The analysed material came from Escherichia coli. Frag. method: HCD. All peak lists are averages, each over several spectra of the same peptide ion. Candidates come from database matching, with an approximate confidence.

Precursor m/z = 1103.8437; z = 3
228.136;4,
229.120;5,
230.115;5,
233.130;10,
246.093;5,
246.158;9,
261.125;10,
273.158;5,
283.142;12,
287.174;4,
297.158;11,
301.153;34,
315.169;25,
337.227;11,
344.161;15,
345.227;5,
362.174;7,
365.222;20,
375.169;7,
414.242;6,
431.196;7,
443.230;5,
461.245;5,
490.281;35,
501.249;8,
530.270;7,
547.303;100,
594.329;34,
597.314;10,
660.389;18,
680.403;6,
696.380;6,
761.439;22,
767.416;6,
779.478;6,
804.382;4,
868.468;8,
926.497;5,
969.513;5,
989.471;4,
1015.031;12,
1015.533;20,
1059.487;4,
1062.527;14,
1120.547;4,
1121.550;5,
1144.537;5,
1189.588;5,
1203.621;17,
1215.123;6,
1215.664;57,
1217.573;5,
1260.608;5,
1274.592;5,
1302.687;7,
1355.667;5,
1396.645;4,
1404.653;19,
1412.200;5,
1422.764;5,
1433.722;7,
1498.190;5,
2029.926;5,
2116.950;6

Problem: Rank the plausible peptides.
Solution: {"NSIWPYNFGLSCCYVEMVTSFTAVHDVAR": 0.99}

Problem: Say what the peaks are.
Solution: b3 at 315.169, y9 at 1015.533, y11 at 1203.621, b3-H2O at 297.158, y5 at 597.314, y2 at 246.158, y8 at 868.468, b4 at 501.249, y12 at 1302.687, y13 at 1433.722, internal PYN at 375.169, y7 at 767.416, y6 at 696.380, y26²⁺ at 1498.190, y21²⁺ at 1144.537, y4-NH3 at 443.230, y3 at 345.227, a3 at 287.174, y25-NH3²⁺ at 1396.645, y19²⁺ at 1059.487

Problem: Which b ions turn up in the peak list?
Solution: b3 and b4.

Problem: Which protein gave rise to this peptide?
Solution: NADH-quinone oxidoreductase subunit B (nuoB, P0AFC7), residues 52 to 80.